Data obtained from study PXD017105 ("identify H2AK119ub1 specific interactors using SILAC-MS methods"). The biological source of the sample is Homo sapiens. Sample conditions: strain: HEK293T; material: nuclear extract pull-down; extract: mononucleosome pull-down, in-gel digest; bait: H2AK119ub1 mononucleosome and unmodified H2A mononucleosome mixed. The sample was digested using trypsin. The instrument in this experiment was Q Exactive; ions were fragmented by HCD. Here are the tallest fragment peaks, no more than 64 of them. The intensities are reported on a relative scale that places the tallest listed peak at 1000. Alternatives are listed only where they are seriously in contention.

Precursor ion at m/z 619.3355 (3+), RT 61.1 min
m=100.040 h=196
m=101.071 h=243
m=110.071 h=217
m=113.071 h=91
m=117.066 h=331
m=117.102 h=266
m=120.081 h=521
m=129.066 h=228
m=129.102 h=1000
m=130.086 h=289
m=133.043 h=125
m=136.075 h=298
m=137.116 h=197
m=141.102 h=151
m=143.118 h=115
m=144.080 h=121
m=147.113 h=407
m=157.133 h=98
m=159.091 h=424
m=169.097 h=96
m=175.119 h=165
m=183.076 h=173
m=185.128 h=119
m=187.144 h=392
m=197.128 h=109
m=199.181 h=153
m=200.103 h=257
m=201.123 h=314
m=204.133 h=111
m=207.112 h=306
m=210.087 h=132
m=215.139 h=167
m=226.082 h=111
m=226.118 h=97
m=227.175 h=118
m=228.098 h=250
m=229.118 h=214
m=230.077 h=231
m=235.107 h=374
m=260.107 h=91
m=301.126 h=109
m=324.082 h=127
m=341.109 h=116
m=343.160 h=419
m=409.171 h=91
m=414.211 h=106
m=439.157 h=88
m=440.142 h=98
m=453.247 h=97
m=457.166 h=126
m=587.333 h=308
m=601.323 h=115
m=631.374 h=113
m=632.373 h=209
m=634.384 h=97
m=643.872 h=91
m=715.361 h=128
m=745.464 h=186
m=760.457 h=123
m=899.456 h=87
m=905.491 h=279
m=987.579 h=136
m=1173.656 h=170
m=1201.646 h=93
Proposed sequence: [Formyl]-AQNDLIWNIKDELKK
Posterior probability: 30%
Measured neutral mass: 1854.985 Da
Identified fragments:
| m/z | ion |
|---|---|
| 147.11 | y1 |
| 760.46 | y6 |
| 987.58 | y8 |
| 1173.66 | y9 |
| 587.33 | y9^2+ |
| 643.87 | y10^2+ |
| 100.04 | b1 |
| 228.10 | b2 |
| 457.17 | b4 |
| 129.10 | y1-H2O |
| 130.09 | y1-NH3 |
| 210.09 | b2-H2O |
| 439.16 | b4-H2O |
| 440.14 | b4-NH3 |
| 200.10 | a2 |
| 343.16 | NDL internal |
| 414.21 | IWN internal |
| 101.07 | imm Q |
| 159.09 | imm W |